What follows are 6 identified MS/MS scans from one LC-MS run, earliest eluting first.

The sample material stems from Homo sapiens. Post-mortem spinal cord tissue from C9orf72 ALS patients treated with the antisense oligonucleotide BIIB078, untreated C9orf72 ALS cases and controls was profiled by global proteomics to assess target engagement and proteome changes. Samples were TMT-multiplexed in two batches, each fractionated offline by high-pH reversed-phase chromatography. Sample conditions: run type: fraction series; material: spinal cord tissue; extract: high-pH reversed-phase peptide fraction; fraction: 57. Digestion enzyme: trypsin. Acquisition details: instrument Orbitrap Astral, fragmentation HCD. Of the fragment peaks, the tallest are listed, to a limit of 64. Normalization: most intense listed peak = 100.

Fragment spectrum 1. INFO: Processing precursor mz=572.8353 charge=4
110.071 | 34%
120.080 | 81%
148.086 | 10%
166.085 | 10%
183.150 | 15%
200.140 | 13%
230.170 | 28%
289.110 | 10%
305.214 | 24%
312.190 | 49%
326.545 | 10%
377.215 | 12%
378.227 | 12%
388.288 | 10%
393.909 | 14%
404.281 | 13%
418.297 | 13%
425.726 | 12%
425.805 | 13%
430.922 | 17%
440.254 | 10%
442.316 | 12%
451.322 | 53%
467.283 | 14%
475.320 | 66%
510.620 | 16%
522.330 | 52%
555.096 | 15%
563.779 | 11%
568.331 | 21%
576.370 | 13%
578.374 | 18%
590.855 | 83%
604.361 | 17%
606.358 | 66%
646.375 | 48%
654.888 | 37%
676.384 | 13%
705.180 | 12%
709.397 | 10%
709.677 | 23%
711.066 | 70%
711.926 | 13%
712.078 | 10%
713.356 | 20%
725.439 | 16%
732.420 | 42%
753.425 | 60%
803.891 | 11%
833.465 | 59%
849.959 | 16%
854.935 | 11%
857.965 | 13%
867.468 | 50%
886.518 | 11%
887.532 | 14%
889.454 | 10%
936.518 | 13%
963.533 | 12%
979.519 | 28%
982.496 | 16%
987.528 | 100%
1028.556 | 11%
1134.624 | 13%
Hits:
#1 [TMTpro]-LGMFNIQHC[Carbamidomethyl]K[TMTpro]K[TMTpro]: 0.99
Monoisotopic mass: 2287.3115 Da
Cleavages seen: 10 of 10
Observed mass: 2287.312 Da
Interpreted peaks:
110.071 | 34% Imm-H
120.080 | 81% Imm-F
148.086 | 10% ?
166.085 | 10% ?
183.150 | 15% ?
200.140 | 13% ?
230.170 | 28% ?
289.110 | 10% ?
305.214 | 24% tag ion
312.190 | 49% ?
326.545 | 10% ?
377.215 | 12% ?
378.227 | 12% ?
388.288 | 10% ?
393.909 | 14% ?
404.281 | 13% ?
418.297 | 13% b1
425.726 | 12% ?
425.805 | 13% ?
430.922 | 17% ?
440.254 | 10% ?
442.316 | 12% y2++
451.322 | 53% y1
467.283 | 14% ?
475.320 | 66% b2
510.620 | 16% ?
522.330 | 52% y3++
555.096 | 15% ?
563.779 | 11% ?
568.331 | 21% parent-H2O++++
576.370 | 13% ?
578.374 | 18% a3
590.855 | 83% y4++
604.361 | 17% ?
606.358 | 66% b3
646.375 | 48% y5-NH3++
654.888 | 37% y5++
676.384 | 13% ?
705.180 | 12% ?
709.397 | 10% ?
709.677 | 23% ?
711.066 | 70% ?
711.926 | 13% ?
712.078 | 10% ?
713.356 | 20% ?
725.439 | 16% ?
732.420 | 42% ?
753.425 | 60% b4
803.891 | 11% ?
833.465 | 59% y8-NH3++
849.959 | 16% ?
854.935 | 11% ?
857.965 | 13% ?
867.468 | 50% b5
886.518 | 11% ?
887.532 | 14% ?
889.454 | 10% ?
936.518 | 13% ?
963.533 | 12% b6-NH3
979.519 | 28% ?
982.496 | 16% ?
987.528 | 100% ?
1028.556 | 11% ?
1134.624 | 13% ?

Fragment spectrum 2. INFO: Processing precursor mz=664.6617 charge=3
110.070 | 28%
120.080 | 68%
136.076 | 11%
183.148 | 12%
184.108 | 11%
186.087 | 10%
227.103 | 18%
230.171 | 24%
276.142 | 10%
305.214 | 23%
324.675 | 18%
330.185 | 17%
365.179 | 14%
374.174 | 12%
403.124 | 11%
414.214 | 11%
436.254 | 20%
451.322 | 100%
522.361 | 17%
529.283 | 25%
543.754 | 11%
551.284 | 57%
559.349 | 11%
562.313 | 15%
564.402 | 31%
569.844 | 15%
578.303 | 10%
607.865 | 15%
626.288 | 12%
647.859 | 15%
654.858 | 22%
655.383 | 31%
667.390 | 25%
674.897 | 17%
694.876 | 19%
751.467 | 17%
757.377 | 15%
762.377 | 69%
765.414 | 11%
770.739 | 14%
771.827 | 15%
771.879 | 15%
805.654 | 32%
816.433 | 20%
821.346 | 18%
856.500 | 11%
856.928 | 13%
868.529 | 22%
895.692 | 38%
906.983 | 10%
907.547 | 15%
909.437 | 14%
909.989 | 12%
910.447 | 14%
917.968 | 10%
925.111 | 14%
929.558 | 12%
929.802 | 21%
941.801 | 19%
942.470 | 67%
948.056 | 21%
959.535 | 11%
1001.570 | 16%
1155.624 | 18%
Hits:
#1 [TMTpro]-MDPNFMENEEK[TMTpro]: 0.99
Monoisotopic mass: 1990.9625 Da
Cleavages seen: 5 of 10
Observed mass: 1990.963 Da
Interpreted peaks:
110.070 | 28% ?
120.080 | 68% Imm-F
136.076 | 11% ?
183.148 | 12% ?
184.108 | 11% ?
186.087 | 10% ?
227.103 | 18% ?
230.171 | 24% ?
276.142 | 10% ?
305.214 | 23% tag ion
324.675 | 18% ?
330.185 | 17% ?
365.179 | 14% ?
374.174 | 12% ?
403.124 | 11% ?
414.214 | 11% ?
436.254 | 20% b1
451.322 | 100% y1
522.361 | 17% ?
529.283 | 25% ?
543.754 | 11% ?
551.284 | 57% b2
559.349 | 11% ?
562.313 | 15% ?
564.402 | 31% ?
569.844 | 15% ?
578.303 | 10% ?
607.865 | 15% ?
626.288 | 12% ?
647.859 | 15% ?
654.858 | 22% ?
655.383 | 31% ?
667.390 | 25% ?
674.897 | 17% ?
694.876 | 19% ?
751.467 | 17% ?
757.377 | 15% ?
762.377 | 69% b4
765.414 | 11% ?
770.739 | 14% ?
771.827 | 15% ?
771.879 | 15% ?
805.654 | 32% ?
816.433 | 20% ?
821.346 | 18% ?
856.500 | 11% ?
856.928 | 13% ?
868.529 | 22% ?
895.692 | 38% ?
906.983 | 10% ?
907.547 | 15% ?
909.437 | 14% b5
909.989 | 12% ?
910.447 | 14% b5 iso1
917.968 | 10% ?
925.111 | 14% ?
929.558 | 12% ?
929.802 | 21% ?
941.801 | 19% ?
942.470 | 67% ?
948.056 | 21% ?
959.535 | 11% ?
1001.570 | 16% ?
1155.624 | 18% ?

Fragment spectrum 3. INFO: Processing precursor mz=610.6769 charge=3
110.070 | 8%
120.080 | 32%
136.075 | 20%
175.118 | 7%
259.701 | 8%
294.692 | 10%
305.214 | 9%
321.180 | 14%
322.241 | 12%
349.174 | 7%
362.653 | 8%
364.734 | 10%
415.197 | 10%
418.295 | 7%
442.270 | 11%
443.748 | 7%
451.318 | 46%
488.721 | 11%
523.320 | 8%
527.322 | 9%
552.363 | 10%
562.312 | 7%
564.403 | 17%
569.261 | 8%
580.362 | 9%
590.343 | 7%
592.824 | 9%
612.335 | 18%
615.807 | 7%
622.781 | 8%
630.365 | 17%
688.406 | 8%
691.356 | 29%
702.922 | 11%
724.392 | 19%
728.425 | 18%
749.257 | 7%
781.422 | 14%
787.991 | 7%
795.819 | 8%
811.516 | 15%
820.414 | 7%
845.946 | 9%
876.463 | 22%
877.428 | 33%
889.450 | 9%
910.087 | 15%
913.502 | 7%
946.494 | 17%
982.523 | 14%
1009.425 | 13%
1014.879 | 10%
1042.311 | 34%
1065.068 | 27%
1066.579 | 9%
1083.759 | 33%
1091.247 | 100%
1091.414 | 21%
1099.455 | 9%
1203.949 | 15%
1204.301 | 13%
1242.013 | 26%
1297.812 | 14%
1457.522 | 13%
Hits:
#1 [TMTpro]-ADAEEGIFEIK[TMTpro]: 0.98
Monoisotopic mass: 1829.0068 Da
Cleavages seen: 6 of 10
Observed mass: 1829.009 Da
Interpreted peaks:
110.070 | 8% ?
120.080 | 32% Imm-F
136.075 | 20% ?
175.118 | 7% ?
259.701 | 8% ?
294.692 | 10% ?
305.214 | 9% tag ion
321.180 | 14% ?
322.241 | 12% ?
349.174 | 7% ?
362.653 | 8% ?
364.734 | 10% ?
415.197 | 10% ?
418.295 | 7% ?
442.270 | 11% ?
443.748 | 7% ?
451.318 | 46% y1
488.721 | 11% ?
523.320 | 8% ?
527.322 | 9% ?
552.363 | 10% ?
562.312 | 7% b3
564.403 | 17% y2
569.261 | 8% ?
580.362 | 9% ?
590.343 | 7% ?
592.824 | 9% ?
612.335 | 18% ?
615.807 | 7% ?
622.781 | 8% ?
630.365 | 17% ?
688.406 | 8% ?
691.356 | 29% b4
702.922 | 11% ?
724.392 | 19% ?
728.425 | 18% ?
749.257 | 7% ?
781.422 | 14% ?
787.991 | 7% ?
795.819 | 8% ?
811.516 | 15% ?
820.414 | 7% b5
845.946 | 9% ?
876.463 | 22% ?
877.428 | 33% b6
889.450 | 9% ?
910.087 | 15% ?
913.502 | 7% ?
946.494 | 17% ?
982.523 | 14% ?
1009.425 | 13% ?
1014.879 | 10% ?
1042.311 | 34% ?
1065.068 | 27% ?
1066.579 | 9% ?
1083.759 | 33% ?
1091.247 | 100% ?
1091.414 | 21% ?
1099.455 | 9% ?
1203.949 | 15% ?
1204.301 | 13% ?
1242.013 | 26% ?
1297.812 | 14% ?
1457.522 | 13% ?

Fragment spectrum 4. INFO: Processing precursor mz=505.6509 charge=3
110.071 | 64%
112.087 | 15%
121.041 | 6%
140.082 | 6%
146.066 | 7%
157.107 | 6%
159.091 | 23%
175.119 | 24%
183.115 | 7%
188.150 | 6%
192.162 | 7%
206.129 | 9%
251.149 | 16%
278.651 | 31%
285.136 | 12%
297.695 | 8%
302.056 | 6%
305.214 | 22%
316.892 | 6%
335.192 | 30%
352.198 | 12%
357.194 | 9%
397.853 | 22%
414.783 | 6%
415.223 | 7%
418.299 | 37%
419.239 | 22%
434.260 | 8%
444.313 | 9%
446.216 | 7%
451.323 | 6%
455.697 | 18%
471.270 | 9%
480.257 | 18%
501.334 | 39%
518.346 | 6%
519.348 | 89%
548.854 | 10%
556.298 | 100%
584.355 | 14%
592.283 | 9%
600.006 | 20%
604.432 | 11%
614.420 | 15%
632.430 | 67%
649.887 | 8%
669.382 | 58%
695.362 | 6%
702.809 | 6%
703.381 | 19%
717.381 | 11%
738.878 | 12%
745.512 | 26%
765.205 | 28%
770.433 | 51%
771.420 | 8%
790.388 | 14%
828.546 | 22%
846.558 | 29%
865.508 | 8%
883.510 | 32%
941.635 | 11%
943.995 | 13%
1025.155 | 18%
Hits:
#1 [TMTpro]-LTLLTLHFPR: 0.99
Monoisotopic mass: 1513.9305 Da
Cleavages seen: 8 of 9
Observed mass: 1513.931 Da
Interpreted peaks:
110.071 | 64% Imm-H
112.087 | 15% Imm-R-NH3
121.041 | 6% ?
140.082 | 6% ?
146.066 | 7% ?
157.107 | 6% y1-H2O
159.091 | 23% ?
175.119 | 24% y1
183.115 | 7% ?
188.150 | 6% ?
192.162 | 7% ?
206.129 | 9% ?
251.149 | 16% int(LH)
278.651 | 31% y4++
285.136 | 12% int(HF)
297.695 | 8% ?
302.056 | 6% ?
305.214 | 22% tag ion
316.892 | 6% ?
335.192 | 30% y5++
352.198 | 12% int(TLH)
357.194 | 9% ?
397.853 | 22% ?
414.783 | 6% ?
415.223 | 7% ?
418.299 | 37% b1
419.239 | 22% y3
434.260 | 8% ?
444.313 | 9% ?
446.216 | 7% ?
451.323 | 6% ?
455.697 | 18% ?
471.270 | 9% ?
480.257 | 18% ?
501.334 | 39% b2-H2O
518.346 | 6% ?
519.348 | 89% b2
548.854 | 10% b7++
556.298 | 100% y4
584.355 | 14% ?
592.283 | 9% ?
600.006 | 20% ?
604.432 | 11% a3
614.420 | 15% b3-H2O
632.430 | 67% b3
649.887 | 8% ?
669.382 | 58% y5
695.362 | 6% ?
702.809 | 6% ?
703.381 | 19% ?
717.381 | 11% ?
738.878 | 12% ?
745.512 | 26% b4
765.205 | 28% ?
770.433 | 51% y6
771.420 | 8% ?
790.388 | 14% ?
828.546 | 22% b5-H2O
846.558 | 29% b5
865.508 | 8% y7-H2O
883.510 | 32% y7
941.635 | 11% b6-H2O
943.995 | 13% ?
1025.155 | 18% ?

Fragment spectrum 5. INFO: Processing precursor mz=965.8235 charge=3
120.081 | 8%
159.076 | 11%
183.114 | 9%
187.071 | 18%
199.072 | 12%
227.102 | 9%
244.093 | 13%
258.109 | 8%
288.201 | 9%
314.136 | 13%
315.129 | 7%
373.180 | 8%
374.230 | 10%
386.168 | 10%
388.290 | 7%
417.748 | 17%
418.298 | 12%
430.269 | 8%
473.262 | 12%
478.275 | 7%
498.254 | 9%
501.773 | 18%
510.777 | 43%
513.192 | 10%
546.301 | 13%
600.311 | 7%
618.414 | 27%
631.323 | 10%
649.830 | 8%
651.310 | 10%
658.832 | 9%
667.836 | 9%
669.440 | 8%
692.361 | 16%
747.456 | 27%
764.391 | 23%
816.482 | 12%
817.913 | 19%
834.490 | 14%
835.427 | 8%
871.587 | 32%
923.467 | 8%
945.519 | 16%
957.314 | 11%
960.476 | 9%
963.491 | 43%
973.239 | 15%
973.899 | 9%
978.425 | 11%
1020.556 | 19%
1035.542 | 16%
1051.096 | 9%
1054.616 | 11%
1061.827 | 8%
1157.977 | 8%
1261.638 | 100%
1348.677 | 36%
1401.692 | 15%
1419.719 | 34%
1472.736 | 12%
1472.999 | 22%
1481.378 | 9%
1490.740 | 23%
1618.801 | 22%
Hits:
#1 [TMTpro]-LSLESEGAGEGAAASPELSALEEAFR: 0.99
Monoisotopic mass: 2894.4470 Da
Cleavages seen: 14 of 25
Observed mass: 2894.449 Da
Interpreted peaks:
120.081 | 8% Imm-F
159.076 | 11% int(AS)
183.114 | 9% ?
187.071 | 18% int(EG)
199.072 | 12% ?
227.102 | 9% int(PE)
244.093 | 13% int(GEG)
258.109 | 8% int(EGA)
288.201 | 9% ?
314.136 | 13% int(SPE)
315.129 | 7% int(EGAG)
373.180 | 8% ?
374.230 | 10% ?
386.168 | 10% ?
388.290 | 7% ?
417.748 | 17% ?
418.298 | 12% b1
430.269 | 8% ?
473.262 | 12% ?
478.275 | 7% ?
498.254 | 9% int(PELSA)
501.773 | 18% ?
510.777 | 43% ?
513.192 | 10% ?
546.301 | 13% ?
600.311 | 7% ?
618.414 | 27% b3
631.323 | 10% y11++
649.830 | 8% ?
651.310 | 10% y5
658.832 | 9% ?
667.836 | 9% ?
669.440 | 8% ?
692.361 | 16% ?
747.456 | 27% b4
764.391 | 23% y6
816.482 | 12% b5-H2O
817.913 | 19% ?
834.490 | 14% b5
835.427 | 8% y7
871.587 | 32% ?
923.467 | 8% ?
945.519 | 16% b6-H2O
957.314 | 11% ?
960.476 | 9% ?
963.491 | 43% ?
973.239 | 15% ?
973.899 | 9% ?
978.425 | 11% ?
1020.556 | 19% b7
1035.542 | 16% y9
1051.096 | 9% ?
1054.616 | 11% ?
1061.827 | 8% ?
1157.977 | 8% ?
1261.638 | 100% y11
1348.677 | 36% y12
1401.692 | 15% y13-H2O
1419.719 | 34% y13
1472.736 | 12% y14-H2O
1472.999 | 22% ?
1481.378 | 9% ?
1490.740 | 23% y14
1618.801 | 22% y16

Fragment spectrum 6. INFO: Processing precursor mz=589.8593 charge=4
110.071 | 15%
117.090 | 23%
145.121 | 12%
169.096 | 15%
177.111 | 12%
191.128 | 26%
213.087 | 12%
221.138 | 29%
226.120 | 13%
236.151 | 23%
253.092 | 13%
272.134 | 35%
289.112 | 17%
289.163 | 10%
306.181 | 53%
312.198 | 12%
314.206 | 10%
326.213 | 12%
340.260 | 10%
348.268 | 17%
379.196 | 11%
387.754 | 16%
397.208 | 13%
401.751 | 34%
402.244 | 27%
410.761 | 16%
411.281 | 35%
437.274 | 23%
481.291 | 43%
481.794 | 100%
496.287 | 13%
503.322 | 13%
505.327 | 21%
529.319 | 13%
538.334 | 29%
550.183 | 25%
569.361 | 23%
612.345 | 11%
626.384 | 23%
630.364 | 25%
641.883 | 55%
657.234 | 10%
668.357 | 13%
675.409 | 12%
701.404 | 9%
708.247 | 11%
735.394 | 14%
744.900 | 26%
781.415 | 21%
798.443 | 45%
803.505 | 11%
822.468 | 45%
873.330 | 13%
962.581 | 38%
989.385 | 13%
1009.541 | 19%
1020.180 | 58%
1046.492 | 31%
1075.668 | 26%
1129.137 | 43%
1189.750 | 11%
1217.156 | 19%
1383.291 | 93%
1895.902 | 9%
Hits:
#1 [TMTpro]-TTVLTAALLLSGIPAEVINR: 0.90
Monoisotopic mass: 2355.4062 Da
Cleavages seen: 7 of 19
Observed mass: 2355.408 Da
Interpreted peaks:
110.071 | 15% ?
117.090 | 23% ?
145.121 | 12% ?
169.096 | 15% ?
177.111 | 12% ?
191.128 | 26% ?
213.087 | 12% ?
221.138 | 29% ?
226.120 | 13% ?
236.151 | 23% ?
253.092 | 13% ?
272.134 | 35% y2-NH3
289.112 | 17% ?
289.163 | 10% y2
306.181 | 53% ?
312.198 | 12% ?
314.206 | 10% ?
326.213 | 12% ?
340.260 | 10% ?
348.268 | 17% ?
379.196 | 11% ?
387.754 | 16% ?
397.208 | 13% ?
401.751 | 34% ?
402.244 | 27% y3
410.761 | 16% ?
411.281 | 35% ?
437.274 | 23% ?
481.291 | 43% ?
481.794 | 100% ?
496.287 | 13% ?
503.322 | 13% ?
505.327 | 21% ?
529.319 | 13% ?
538.334 | 29% ?
550.183 | 25% ?
569.361 | 23% ?
612.345 | 11% y5-H2O
626.384 | 23% ?
630.364 | 25% y5
641.883 | 55% ?
657.234 | 10% ?
668.357 | 13% ?
675.409 | 12% ?
701.404 | 9% y6
708.247 | 11% ?
735.394 | 14% ?
744.900 | 26% ?
781.415 | 21% y7-NH3
798.443 | 45% y7
803.505 | 11% ?
822.468 | 45% ?
873.330 | 13% ?
962.581 | 38% b7
989.385 | 13% ?
1009.541 | 19% ?
1020.180 | 58% ?
1046.492 | 31% ?
1075.668 | 26% b8
1129.137 | 43% ?
1189.750 | 11% ?
1217.156 | 19% ?
1383.291 | 93% ?
1895.902 | 9% ?